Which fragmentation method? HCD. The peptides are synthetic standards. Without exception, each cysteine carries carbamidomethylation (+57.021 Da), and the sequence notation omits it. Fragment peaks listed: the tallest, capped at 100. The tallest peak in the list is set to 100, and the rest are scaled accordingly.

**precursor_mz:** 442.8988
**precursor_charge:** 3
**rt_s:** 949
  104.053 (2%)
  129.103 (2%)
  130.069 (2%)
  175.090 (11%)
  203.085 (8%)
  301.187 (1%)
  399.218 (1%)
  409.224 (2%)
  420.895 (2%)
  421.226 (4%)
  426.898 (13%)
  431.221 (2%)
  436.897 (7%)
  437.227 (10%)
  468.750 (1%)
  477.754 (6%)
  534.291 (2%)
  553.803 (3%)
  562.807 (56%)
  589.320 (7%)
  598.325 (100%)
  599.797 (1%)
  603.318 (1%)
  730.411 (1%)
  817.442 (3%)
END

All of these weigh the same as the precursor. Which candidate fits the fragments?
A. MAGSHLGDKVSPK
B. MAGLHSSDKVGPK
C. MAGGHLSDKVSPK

B

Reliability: 0.99
Fragment matches: imm(M) 104.05; y1-H2O 129.10; a2 175.09; b2 203.09; y3 301.19; y12+++ 399.22; y8++ 409.22; p-H2O+++ 436.90; p-NH3+++ 437.23; y9-H2O++ 468.75; y9++ 477.75; y10++ 534.29; y11-H2O++ 553.80; y11++ 562.81; y12-H2O++ 589.32; y12++ 598.33; y7 730.41; y8 817.44